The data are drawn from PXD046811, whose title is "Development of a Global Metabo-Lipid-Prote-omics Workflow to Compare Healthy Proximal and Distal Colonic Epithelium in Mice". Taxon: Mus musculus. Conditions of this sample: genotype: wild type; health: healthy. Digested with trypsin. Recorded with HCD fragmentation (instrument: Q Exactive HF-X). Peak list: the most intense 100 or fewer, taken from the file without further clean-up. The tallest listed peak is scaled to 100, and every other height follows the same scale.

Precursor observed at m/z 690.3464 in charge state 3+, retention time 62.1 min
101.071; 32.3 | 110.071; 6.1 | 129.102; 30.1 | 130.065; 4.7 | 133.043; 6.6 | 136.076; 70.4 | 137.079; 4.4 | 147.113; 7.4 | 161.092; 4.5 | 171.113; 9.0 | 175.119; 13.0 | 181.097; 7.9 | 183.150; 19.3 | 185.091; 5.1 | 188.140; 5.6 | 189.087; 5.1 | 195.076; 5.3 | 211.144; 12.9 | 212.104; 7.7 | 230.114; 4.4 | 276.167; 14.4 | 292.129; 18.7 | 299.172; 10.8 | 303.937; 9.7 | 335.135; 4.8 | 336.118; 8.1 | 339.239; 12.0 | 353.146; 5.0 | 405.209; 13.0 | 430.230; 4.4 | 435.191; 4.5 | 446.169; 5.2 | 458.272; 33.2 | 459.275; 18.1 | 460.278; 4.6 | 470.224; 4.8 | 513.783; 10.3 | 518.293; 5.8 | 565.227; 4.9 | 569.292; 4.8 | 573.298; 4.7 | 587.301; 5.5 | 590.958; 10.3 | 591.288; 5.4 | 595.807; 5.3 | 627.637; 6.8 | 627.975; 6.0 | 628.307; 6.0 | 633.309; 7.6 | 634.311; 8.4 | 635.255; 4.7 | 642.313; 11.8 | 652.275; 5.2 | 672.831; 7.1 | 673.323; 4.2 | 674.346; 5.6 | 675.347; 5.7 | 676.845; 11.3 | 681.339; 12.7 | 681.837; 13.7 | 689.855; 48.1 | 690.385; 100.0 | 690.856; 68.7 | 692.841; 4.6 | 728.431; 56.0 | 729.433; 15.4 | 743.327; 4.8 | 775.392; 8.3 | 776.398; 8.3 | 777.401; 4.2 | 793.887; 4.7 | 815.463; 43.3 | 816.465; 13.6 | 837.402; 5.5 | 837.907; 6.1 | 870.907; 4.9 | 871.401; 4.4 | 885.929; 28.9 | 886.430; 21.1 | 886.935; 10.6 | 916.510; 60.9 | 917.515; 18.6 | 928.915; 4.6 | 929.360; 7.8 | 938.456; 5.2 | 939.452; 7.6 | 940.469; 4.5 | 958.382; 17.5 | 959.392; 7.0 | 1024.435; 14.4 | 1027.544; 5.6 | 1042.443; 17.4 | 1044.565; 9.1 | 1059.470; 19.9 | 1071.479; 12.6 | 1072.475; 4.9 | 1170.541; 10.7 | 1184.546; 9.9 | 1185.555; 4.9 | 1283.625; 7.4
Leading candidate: LGQPSTTTVILGEHDETDR (confidence 99%)
Molecular formula: C86H141N25O34
Precursor mass error: +4.9 ppm
Share of listed intensity explained: 21%
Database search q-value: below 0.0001
Organism: Mus musculus
Order not shown by the fragments: L1-G2, G12-H14, E16-D18
Matched peaks: 101.071 [imm Q], 110.071 [imm H], 171.113 [b2], 175.119 [y1], 299.172 [b3], 590.958 [y16^3+], 591.288 [y16^3+ 13C], 633.309 [y11-H2O^2+], 635.255 [y5], 642.313 [y11^2+], 692.841 [y12^2+], 775.392 [b15^2+], 793.887 [y14^2+], 837.402 [y15^2+], 837.907 [y15^2+ 13C], 885.929 [y16^2+], 886.430 [y16^2+ 13C], 886.935 [y16^2+ 13C2], 939.452 [b18-NH3^2+], 958.382 [y8], 959.392 [y8 13C], 1071.479 [y9], 1072.475 [y9 13C], 1184.546 [y10], 1185.555 [y10 13C], 1283.625 [y11]
Looks chimeric with: GDYQTSPLLETR/2 at m/z 690.34, with 276.167 [y2], 336.118 [b3], 405.209 [y3], 518.293 [y4], 565.227 [b5], 728.431 [y6], 815.463 [y7], 916.510 [y8], 1044.565 [y9]